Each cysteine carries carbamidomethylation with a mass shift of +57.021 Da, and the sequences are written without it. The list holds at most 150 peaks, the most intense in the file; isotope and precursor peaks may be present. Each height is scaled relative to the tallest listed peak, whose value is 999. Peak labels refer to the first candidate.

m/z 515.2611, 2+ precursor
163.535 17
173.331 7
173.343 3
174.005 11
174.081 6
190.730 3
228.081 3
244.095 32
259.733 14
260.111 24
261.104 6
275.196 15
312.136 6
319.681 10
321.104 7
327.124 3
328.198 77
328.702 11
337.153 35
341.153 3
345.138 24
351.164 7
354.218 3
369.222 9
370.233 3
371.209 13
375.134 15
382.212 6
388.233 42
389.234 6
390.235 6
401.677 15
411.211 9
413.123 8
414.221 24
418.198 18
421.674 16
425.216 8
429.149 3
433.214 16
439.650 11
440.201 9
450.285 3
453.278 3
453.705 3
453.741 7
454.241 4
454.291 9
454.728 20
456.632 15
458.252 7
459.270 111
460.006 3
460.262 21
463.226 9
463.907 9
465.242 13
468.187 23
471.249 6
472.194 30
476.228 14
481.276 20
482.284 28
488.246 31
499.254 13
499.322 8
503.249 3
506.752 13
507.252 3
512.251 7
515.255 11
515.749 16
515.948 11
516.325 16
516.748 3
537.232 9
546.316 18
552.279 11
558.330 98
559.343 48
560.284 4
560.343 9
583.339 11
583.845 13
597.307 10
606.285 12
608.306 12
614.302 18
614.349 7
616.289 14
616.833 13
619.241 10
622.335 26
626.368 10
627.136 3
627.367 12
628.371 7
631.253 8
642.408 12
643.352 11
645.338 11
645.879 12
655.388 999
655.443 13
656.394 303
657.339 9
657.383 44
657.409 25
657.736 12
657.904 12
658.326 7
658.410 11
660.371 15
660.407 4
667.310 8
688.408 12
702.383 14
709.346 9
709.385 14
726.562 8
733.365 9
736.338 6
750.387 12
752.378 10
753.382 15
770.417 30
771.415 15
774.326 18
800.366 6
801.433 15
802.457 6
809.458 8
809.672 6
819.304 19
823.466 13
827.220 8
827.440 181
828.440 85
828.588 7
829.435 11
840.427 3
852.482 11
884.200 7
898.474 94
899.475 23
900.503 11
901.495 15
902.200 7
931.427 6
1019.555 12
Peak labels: 655.388 [y6], 656.394 [y6+i], 827.440 [y8], 459.270 [y4], 558.330 [y5], 898.474 [y9], 828.440 [y8+i], 328.198 [y6^2], 388.233 [y3], 244.095 [int(AGD)], 770.417 [y7], 472.194 [b5], 260.111 [b3], 414.221 [y8^2], 899.475 [y9+i], 481.276 [int(PVANV)], 753.382 [y7-NH3], 771.415 [y7+i], 375.134 [b4], 371.209 [y3-NH3], 506.752 [precursor-NH3^2], 328.702 [y6^2+i], 319.681 [y6-NH3^2], 389.234 [y3+i], 382.212 [int(PVAN)], 507.252 [precursor-NH3^2+i]
Sequences that fit: {"MAGDPVANVR": "99%"}
Modified residues: none; Elemental formula: C42H72N14O14S; Monoisotopic mass: 1028.5073 Da; Precursor mass error: +0.3 ppm; Backbone bonds with an ion: 7 of 9; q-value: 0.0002

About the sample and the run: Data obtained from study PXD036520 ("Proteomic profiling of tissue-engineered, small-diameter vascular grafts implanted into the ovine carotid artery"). The biological material was derived from Ovis aries. Digestion of the proteins employed trypsin. Data acquired on timsTOF Pro.